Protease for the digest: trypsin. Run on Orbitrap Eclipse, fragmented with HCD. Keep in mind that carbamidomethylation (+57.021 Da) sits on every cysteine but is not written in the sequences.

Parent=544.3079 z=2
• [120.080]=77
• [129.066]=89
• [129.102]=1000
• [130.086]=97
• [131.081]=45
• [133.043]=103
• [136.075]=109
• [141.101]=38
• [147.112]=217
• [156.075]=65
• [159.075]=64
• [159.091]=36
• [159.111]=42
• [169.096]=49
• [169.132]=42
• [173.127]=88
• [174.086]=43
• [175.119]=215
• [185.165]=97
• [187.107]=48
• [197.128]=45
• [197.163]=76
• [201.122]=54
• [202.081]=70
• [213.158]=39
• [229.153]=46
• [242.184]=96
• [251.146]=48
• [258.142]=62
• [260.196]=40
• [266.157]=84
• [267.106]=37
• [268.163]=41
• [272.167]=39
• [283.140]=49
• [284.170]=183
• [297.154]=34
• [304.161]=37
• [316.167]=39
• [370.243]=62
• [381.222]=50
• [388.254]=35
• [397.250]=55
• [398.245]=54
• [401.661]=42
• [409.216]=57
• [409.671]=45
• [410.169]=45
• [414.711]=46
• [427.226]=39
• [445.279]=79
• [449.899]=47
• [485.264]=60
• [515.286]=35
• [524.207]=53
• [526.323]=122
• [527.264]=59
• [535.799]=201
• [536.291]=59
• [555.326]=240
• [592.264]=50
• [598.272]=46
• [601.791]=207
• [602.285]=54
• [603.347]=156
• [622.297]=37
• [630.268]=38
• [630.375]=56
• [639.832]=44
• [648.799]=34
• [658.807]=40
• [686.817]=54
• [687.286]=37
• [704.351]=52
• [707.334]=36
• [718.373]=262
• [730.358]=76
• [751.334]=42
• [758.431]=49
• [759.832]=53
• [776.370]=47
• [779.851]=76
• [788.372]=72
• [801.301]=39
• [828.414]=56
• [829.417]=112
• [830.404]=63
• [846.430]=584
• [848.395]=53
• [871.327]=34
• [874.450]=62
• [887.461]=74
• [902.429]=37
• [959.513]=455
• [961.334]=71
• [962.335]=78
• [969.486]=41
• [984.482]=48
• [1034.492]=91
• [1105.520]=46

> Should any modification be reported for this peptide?
No, there is none to report.

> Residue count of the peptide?
9 residues long.

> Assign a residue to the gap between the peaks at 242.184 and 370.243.
The distance between the peaks is 128.059, which fits the residue mass of glutamine (Q), 128.059.

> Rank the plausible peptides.
KLQDSVLER
Confidence: 99%
Alternatives: n/a

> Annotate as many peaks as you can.
175.119 (y_1), 242.184 (b_2), 304.161 (y_2), 370.243 (b_3), 414.711 (y_7-18(2+)), 535.799 (precursor-17(2+)), 603.347 (y_5), 718.373 (y_6), 828.414 (y_7-18), 846.430 (y_7), 959.513 (y_8)

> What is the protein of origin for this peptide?
Golgi phosphoprotein 3-like (Golph3l, G3H2X3), residues 202 to 210.